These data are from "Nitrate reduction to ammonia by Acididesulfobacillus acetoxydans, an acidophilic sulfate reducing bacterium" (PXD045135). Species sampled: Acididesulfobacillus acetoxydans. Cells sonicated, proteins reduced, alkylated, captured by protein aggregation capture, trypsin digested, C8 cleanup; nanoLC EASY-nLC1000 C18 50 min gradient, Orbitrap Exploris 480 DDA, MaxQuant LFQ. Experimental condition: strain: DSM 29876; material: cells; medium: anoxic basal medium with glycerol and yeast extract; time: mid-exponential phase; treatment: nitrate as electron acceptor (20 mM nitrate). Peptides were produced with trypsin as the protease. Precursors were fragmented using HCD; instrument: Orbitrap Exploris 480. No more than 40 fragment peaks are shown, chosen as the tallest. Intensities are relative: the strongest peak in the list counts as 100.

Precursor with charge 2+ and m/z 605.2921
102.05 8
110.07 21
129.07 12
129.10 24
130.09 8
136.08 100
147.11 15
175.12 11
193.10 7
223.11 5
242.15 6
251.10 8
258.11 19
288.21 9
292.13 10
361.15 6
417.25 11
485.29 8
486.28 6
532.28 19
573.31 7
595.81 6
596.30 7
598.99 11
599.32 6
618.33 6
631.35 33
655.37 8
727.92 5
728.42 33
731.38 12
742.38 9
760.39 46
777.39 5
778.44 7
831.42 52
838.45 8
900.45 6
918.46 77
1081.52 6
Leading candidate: AGYSAEVDELR
Confidence in the match: confident, 99%
PTMs: none
Chemical formula: C51H80N14O20
Calculated monoisotopic mass: 1208.5673 Da
Precursor mass error: +1.9 ppm
Source protein: DNA mismatch repair protein MutS (mutS, A0A8S0WGJ1)
Residues: 415-425
Species: Acididesulfobacillus acetoxydans
Neutral mass: 1208.570 Da
Residues whose order the peaks leave open: A1-G2
Peak annotations: 102.05 is imm(E) | 129.07 is b2 | 136.08 is imm(Y) | 175.12 is y1 | 223.11 is internal YS-CO | 251.10 is internal YS | 288.21 is y2 | 292.13 is b3 | 361.15 is b4-H2O | 417.25 is y3 | 532.28 is y4 | 631.35 is y5 | 742.38 is y6-H2O | 760.39 is y6 | 831.42 is y7 | 900.45 is y8-H2O | 918.46 is y8 | 1081.52 is y9